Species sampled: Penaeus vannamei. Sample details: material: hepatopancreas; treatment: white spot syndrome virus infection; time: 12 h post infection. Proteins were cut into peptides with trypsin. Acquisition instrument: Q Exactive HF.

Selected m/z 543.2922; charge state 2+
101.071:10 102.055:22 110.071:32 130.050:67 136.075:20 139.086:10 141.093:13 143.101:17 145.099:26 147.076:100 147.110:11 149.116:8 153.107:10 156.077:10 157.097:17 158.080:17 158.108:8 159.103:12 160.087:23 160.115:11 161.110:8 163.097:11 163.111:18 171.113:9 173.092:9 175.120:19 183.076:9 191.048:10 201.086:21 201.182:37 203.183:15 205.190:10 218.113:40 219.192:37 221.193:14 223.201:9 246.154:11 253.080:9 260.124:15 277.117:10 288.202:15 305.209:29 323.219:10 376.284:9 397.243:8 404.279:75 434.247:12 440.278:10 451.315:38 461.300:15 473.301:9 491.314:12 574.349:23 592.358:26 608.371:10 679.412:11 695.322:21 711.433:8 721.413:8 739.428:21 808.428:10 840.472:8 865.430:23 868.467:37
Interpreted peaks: Q immonium at 101.071 | E immonium at 102.055 | y(1)-NH3 at 130.050 | y(1) at 147.076 | y(2)-NH3 at 201.086 | y(2) at 218.113 | a(1) at 376.284 | b(1) at 404.279 | b(2)-H2O at 473.301 | b(2) at 491.314 | b(3)-H2O at 574.349 | b(3) at 592.358 | a(4) at 711.433 | b(4)-H2O at 721.413 | b(4) at 739.428 | a(5) at 840.472 | b(5) at 868.467
First choice: (+304.21)-VSTFEAQ - very strong, 99%
Elemental formula: C41[13C]7H76N11[15N]O16 | Calculated monoisotopic mass: 1084.5707 Da | Protein match: Laminin subunit gamma-1 (C7M84_012048, A0A3R7NXU5) | Cleavage: one end was not made by the enzyme | Residues the ladder does not order: none